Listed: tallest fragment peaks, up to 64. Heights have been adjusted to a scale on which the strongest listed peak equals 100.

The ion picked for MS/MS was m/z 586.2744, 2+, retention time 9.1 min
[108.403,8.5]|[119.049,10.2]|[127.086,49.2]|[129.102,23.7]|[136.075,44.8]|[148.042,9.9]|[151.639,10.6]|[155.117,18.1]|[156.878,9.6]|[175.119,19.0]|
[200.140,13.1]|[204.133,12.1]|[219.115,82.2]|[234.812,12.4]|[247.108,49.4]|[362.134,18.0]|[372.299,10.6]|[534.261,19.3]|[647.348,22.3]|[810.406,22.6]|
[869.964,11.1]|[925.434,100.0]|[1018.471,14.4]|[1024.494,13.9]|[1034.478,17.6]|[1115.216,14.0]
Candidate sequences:
- M[+15.9949]VDYLNSTGR (99%)
Formula: C48H78N14O18S; Monoisotopic mass: 1170.5339 Da; Mass error: +0.3 ppm; Explained intensity: 62%; Bond coverage: 6 of 9; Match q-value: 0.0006; Protein: Probable aconitate hydratase, mitochondrial (aco2, Q54XS2); Species: Dictyostelium discoideum; Observed mass: 1170.534 Da; Order not fixed by the main ion series: N6-G9
Fragment assignments:
136.08 → immonium Y
175.12 → y1
219.12 → a2
247.11 → b2
362.13 → b3
534.26 → y5
647.35 → y6
810.41 → y7
925.43 → y8
1024.49 → y9

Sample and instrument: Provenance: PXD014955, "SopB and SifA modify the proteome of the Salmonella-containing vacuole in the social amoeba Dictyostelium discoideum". Species in the dataset: Dictyostelium discoideum and Salmonella enterica subsp. enterica serovar Typhimurium str. 14028S. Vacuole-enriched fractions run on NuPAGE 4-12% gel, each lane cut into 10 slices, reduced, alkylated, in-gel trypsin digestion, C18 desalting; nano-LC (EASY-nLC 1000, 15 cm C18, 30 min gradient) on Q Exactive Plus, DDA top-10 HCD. The protease used was trypsin. Fragmentation by HCD.